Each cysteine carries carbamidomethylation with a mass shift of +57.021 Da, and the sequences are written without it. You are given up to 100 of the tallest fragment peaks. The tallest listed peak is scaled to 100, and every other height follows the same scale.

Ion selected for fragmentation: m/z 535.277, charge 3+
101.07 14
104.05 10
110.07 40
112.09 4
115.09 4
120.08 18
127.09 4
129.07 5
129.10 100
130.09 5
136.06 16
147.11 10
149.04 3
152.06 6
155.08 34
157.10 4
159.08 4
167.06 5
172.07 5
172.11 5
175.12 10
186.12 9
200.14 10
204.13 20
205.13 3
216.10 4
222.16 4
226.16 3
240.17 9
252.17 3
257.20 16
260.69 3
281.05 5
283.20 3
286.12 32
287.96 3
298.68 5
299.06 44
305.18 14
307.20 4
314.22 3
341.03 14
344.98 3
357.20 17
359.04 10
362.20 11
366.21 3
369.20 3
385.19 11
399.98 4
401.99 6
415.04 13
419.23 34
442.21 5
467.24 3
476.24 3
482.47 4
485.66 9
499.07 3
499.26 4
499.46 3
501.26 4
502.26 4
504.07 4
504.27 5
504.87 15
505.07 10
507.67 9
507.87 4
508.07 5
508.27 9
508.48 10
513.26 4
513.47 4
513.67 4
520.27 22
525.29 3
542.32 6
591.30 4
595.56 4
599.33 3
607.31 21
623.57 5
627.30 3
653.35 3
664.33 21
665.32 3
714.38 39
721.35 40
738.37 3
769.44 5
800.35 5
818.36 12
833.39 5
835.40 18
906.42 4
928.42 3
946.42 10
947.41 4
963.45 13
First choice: KKPGMVGANGGSTGGTGK, 0.99
Modifications: none
Molecular formula: C65H114N22O23S
Explained intensity: 54%
Bonds covered: 15 of 17
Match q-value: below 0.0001
Protein: vesicle-fusing ATPase (NCU06942, Q7S0H4)
Residues: 82-99
Species: Neurospora crassa
Measured neutral mass: 1602.809 Da
Fragment matches: 101.07 GA-CO internal | 104.05 imm(M) | 127.09 PG-CO internal | 129.07 GA internal | 129.10 b2++ | 130.09 y1-NH3 | 147.11 y1 | 155.08 PG internal | 157.10 VG internal | 159.08 TG internal | 172.07 NG internal | 186.12 y2-H2O | 204.13 y2 | 216.10 TGG internal | 226.16 KP internal | 240.17 b2-NH3 | 257.20 b2 | 286.12 PGM internal | 305.18 y3 | 362.20 y4 | 385.19 PGMV internal | 419.23 y5 | 442.21 PGMVG internal | 499.26 b11++ | 502.26 y6-H2O | 520.27 y6 | 525.29 b5-NH3 | 542.32 b5 | 607.31 y7 | 664.33 y8 | 665.32 y16-H2O++ | 721.35 y9 | 738.37 y17++ | 769.44 b8 | 818.36 y10-NH3 | 835.40 y10 | 906.42 y11 | 946.42 y12-NH3 | 963.45 y12

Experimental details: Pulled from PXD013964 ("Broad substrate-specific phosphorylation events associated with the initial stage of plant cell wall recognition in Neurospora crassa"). Sample: Neurospora crassa. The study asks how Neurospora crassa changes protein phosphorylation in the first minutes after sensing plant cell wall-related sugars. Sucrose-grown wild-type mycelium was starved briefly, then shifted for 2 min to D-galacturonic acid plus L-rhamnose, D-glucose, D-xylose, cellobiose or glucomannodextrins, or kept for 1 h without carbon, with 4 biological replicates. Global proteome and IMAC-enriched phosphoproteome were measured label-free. The sample: strain: FGSC 2489; genotype: wild type; medium: Vogel's salts, pre-grown on 2% sucrose; treatment: cellobiose; dose: 0.5%; time: 2 minute. Proteins were digested with trypsin. The instrument used was Q Exactive.